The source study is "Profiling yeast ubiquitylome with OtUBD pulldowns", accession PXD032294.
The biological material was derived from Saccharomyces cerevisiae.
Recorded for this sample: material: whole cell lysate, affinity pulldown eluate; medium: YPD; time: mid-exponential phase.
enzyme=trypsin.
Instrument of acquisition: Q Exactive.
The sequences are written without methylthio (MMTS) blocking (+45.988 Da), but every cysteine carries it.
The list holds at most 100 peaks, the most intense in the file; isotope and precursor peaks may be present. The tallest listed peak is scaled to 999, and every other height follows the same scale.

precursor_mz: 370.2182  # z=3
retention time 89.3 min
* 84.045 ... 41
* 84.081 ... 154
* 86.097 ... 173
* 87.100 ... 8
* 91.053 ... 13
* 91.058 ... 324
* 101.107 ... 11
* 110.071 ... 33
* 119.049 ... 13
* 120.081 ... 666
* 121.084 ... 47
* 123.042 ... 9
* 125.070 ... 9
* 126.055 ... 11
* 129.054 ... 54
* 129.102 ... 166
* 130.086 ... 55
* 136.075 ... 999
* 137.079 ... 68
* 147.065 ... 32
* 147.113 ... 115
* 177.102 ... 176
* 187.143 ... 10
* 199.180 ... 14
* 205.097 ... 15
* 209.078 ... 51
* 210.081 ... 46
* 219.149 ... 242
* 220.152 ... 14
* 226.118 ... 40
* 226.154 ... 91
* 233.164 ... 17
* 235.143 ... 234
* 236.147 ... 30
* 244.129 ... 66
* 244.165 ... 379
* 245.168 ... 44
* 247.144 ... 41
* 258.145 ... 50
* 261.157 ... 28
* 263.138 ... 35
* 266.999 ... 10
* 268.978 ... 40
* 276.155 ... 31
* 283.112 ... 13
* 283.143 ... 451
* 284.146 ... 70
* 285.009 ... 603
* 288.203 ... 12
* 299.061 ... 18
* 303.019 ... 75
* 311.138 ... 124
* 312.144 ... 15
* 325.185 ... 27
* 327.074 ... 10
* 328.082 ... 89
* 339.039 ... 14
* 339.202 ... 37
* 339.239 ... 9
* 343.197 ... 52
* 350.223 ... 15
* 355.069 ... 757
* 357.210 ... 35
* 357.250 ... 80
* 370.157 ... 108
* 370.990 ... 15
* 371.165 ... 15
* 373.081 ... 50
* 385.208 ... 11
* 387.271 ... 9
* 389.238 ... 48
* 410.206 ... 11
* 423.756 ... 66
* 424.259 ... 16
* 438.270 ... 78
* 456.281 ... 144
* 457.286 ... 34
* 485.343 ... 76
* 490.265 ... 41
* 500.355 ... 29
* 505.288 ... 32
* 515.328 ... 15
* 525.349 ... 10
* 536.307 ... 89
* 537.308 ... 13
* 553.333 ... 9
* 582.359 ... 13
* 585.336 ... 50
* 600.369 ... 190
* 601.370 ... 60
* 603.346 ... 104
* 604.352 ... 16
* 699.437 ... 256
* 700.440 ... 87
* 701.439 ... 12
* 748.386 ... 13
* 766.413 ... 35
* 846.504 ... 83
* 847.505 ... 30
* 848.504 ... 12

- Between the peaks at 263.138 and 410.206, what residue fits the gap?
  With a residue mass of 147.068, phenylalanine (F) matches the gap of 147.068.

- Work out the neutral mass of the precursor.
  1107.633 Da, from (m/z − 1.00728) × 3.

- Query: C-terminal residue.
  K = lysine.

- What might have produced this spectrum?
  VYFVDKLPK - 99%

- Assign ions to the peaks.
  147.113,y1
244.165,y2
357.250,y3
485.343,y4
600.369,y5
699.437,y6
350.223,y6²⁺
846.504,y7
423.756,y7²⁺
505.288,y8²⁺
263.138,b2
410.206,b3
129.102,y1-H2O
130.086,y1-NH3
226.154,y2-H2O
339.239,y3-H2O
582.359,y5-H2O
235.143,a2
219.149,FV-CO internal
244.129,DK internal
247.144,FV internal
283.143,YF-CO internal
311.138,YF internal
343.197,VDK internal
357.210,DKL internal
456.281,VDKL internal
490.265,FVDK internal
84.081,immonium K-NH3
86.097,immonium L/I
101.107,immonium K
120.081,immonium F
136.075,immonium Y
87.100,immonium L/I 13C
121.084,immonium F 13C
137.079,immonium Y 13C
220.152,FV-CO internal 13C
236.147,a2 13C
245.168,y2 13C
284.146,YF-CO internal 13C
312.144,YF internal 13C
424.259,y7²⁺ 13C
457.286,VDKL internal 13C
601.370,y5 13C
700.440,y6 13C
701.439,y6 13C2
847.505,y7 13C
848.504,y7 13C2

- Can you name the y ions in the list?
  y1, y2, y3, y4, y5, y6, y7 and y8.

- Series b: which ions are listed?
  b2 and b3.

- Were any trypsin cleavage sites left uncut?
  No cut occurred after K6, so the count is 1.